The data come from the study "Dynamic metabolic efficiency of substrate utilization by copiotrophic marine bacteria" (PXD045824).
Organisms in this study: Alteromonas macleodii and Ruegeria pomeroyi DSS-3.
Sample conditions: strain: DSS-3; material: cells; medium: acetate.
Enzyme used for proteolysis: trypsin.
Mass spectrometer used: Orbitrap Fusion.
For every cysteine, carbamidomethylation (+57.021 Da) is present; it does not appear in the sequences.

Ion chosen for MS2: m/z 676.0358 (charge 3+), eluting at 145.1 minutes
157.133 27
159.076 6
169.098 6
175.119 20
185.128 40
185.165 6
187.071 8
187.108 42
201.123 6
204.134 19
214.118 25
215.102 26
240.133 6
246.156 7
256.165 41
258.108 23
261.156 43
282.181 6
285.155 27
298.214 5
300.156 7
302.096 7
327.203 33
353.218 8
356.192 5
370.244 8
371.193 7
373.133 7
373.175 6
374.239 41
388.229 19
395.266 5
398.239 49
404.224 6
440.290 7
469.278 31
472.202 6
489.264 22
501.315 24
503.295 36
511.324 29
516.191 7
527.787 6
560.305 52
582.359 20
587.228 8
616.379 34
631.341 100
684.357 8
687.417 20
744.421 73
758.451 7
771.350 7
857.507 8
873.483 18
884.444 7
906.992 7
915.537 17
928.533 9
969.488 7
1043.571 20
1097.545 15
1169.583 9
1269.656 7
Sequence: DVEQIIRDLADAAIVQTR
Probability: 0.99
Close rivals: nothing close
Modified residues: none; Mass error: +0.1 ppm; Bond coverage: 10 of 17; Neutral mass: 2025.086 Da
Labelled peaks:
y1: 175.119
a2: 187.108
b2: 215.102
y3: 404.224
b4: 472.202
y4: 503.295
y5: 616.379
y6: 687.417
y7: 758.451
y8: 873.483
b8: 969.488
Likely co-fragmented peptide: IAAAALAADDVDALLAADLGGK [z=3] - b2 185.128, y2 204.134, b3 256.165, y3 261.156, b4 327.203, y4 374.239, b5 398.239, y5 489.264, b6 511.324, y6 560.305, b7 582.359, y7 631.341, y8 744.421, y9 857.507, y11 1043.571, b12 1097.545